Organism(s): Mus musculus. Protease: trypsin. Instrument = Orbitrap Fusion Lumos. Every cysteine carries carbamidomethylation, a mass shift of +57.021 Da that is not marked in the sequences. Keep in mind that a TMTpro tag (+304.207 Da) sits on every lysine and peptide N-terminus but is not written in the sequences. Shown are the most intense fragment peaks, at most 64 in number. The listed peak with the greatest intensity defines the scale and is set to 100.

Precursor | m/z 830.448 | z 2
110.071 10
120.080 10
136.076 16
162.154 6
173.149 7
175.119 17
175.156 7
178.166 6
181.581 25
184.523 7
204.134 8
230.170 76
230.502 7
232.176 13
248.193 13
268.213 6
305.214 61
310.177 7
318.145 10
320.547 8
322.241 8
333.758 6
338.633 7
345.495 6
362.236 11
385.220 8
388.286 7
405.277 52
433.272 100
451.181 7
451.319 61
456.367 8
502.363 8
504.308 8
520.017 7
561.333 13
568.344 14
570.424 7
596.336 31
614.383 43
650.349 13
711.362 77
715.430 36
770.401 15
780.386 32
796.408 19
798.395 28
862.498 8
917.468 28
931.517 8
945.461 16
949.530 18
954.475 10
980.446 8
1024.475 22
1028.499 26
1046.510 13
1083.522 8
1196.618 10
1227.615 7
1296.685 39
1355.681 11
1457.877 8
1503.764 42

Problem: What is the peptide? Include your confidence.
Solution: QYDSFTYK
Confidence: 0.99

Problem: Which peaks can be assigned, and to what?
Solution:
* 451.319 = y1 +K
* 614.383 = y2 +Y
* 715.430 = y3 +T
* 862.498 = y4 +F
* 949.530 = y5 +S
* 1227.615 = y7 +YD
* 433.272 = b1 +Q
* 596.336 = b2 +Y
* 711.362 = b3 +D
* 798.395 = b4 +S
* 945.461 = b5 +F
* 1046.510 = b6 +T
* 931.517 = y5-H2O
* 780.386 = b4-H2O
* 1028.499 = b6-H2O
* 405.277 = a1
* 568.344 = a2
* 770.401 = a4
* 917.468 = a5
* 451.181 = DSFT internal
* 120.080 = imm. F
* 136.076 = imm. Y
* 305.214 = whole tag

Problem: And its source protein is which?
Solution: Transmembrane emp24 domain-containing protein 3 (Tmed3, Q78IS1), residues 88 to 95.

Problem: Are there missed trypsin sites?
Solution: The peptide contains none.

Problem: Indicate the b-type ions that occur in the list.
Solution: b1, b2, b3, b4, b5 and b6.

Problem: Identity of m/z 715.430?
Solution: m/z 715.430: y3, the last 3 residues (TYK), charge 1+.